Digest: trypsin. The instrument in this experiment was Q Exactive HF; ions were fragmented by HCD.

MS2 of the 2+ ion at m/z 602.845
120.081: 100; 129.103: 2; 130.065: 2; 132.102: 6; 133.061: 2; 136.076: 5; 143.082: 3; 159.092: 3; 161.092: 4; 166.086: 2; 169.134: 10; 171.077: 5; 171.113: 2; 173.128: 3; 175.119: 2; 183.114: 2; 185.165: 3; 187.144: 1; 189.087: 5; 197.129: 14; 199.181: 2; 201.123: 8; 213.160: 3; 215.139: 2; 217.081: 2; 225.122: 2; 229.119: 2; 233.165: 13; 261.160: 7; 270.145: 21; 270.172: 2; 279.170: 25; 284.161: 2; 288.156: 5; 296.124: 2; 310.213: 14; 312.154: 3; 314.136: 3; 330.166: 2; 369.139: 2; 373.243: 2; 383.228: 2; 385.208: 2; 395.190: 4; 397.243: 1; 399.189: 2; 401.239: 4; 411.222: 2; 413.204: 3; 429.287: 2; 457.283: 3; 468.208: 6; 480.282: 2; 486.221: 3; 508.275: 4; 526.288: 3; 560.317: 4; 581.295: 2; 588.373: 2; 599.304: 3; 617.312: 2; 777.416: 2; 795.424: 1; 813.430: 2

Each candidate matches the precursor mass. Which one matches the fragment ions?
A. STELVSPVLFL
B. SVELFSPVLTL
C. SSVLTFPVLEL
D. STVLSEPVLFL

Answer: D

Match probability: 99%
Labelled peaks: 120.08 is immonium F | 132.10 is y1 | 161.09 is a2 | 169.13 is int(PV-CO) | 171.08 is b2-H2O | 173.13 is int(TV-CO) | 183.11 is int(TV-H2O) | 185.17 is int(VL-CO) | 189.09 is b2 | 197.13 is int(PV) | 201.12 is int(TV) | 213.16 is int(VL) | 217.08 is int(SE) | 261.16 is y2-H2O | 270.15 is b3-H2O | 279.17 is y2 | 288.16 is b3 | 296.12 is int(SEP-H2O) | 310.21 is int(PVL) | 312.15 is int(LSE-H2O) | 314.14 is int(SEP) | 330.17 is int(LSE) | 373.24 is a4 | 383.23 is b4-H2O | 401.24 is b4 | 413.20 is int(SEPV) | 457.28 is int(PVLF) | 588.37 is y5 | 599.30 is b6-H2O | 617.31 is b6 | 795.42 is b8-H2O | 813.43 is b8